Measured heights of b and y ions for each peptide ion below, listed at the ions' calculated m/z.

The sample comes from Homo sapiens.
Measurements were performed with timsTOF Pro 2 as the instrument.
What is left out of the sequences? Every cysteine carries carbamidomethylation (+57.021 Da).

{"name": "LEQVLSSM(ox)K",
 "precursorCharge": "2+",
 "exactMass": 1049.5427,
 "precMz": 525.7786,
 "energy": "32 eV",
 "peaks": [[243.1339, 244, "b2"], [294.1482, 256, "y2"], [371.1925, 198, "b3"], [468.2122, 558, "y4"], [470.2609, 194, "b4"], [581.2963, 1000, "y5"], [680.3647, 287, "y6"], [808.4233, 291, "y7"], [937.4659, 244, "y8"]]}

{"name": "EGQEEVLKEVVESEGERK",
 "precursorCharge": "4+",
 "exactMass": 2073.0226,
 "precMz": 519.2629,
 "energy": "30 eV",
 "peaks": [[417.7012, 653, "y7(2+)"], [467.2354, 736, "y8(2+)"], [489.2780, 1000, "y4"], [581.2910, 535, "y10(2+)"], [618.3206, 924, "y5"], [705.3526, 688, "y6"], [751.4147, 556, "y13(2+)"], [834.3952, 368, "y7"], [913.4625, 319, "b8"], [933.4636, 326, "y8"], [1032.5320, 618, "y9"], [1161.5746, 264, "y10"]]}

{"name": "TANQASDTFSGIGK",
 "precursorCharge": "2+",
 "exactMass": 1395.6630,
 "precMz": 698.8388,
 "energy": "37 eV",
 "peaks": [[204.1343, 220, "y2"], [287.1350, 133, "b3"], [317.2183, 150, "y3"], [374.2398, 242, "y4"], [415.1936, 321, "b4"], [461.2718, 193, "y5"], [486.2307, 162, "b5"], [573.2627, 111, "b6"], [608.3402, 326, "y6"], [688.2897, 227, "b7"], [709.3879, 186, "y7"], [789.3373, 152, "b8"], [824.4149, 309, "y8"], [911.4469, 1000, "y9"], [936.4058, 121, "b9"], [982.4840, 783, "y10"], [1023.4378, 150, "b10"], [1080.4592, 99, "b11"], [1110.5426, 261, "y11"], [1193.5433, 106, "b12"], [1224.5854, 174, "y12"]]}

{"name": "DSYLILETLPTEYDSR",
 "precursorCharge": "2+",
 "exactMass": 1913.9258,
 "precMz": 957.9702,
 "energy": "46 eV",
 "peaks": [[366.1296, 636, "b3"], [479.2137, 527, "b4"], [592.2977, 573, "b5"], [705.3818, 536, "b6"], [770.3315, 400, "y6"], [834.4244, 718, "b7"], [867.3843, 1000, "y7"], [935.4720, 82, "b8"], [980.4683, 318, "y8"], [1081.5160, 464, "y9"], [1210.5586, 646, "y10"], [1323.6427, 727, "y11"], [1436.7268, 200, "y12"]]}

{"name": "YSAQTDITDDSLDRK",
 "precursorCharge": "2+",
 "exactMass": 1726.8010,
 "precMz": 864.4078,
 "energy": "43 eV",
 "peaks": [[251.1026, 724, "b2"], [450.1983, 500, "b4"], [531.3250, 483, "y4"], [618.3569, 604, "y5"], [666.2729, 1000, "b6"], [733.3839, 491, "y6"], [779.3570, 388, "b7"], [848.4108, 612, "y7"], [949.4585, 396, "y8"], [995.4316, 500, "b9"], [1062.5426, 328, "y9"], [1177.5696, 474, "y10"], [1278.6172, 474, "y11"], [1310.5747, 793, "b12"], [1425.6016, 474, "b13"]]}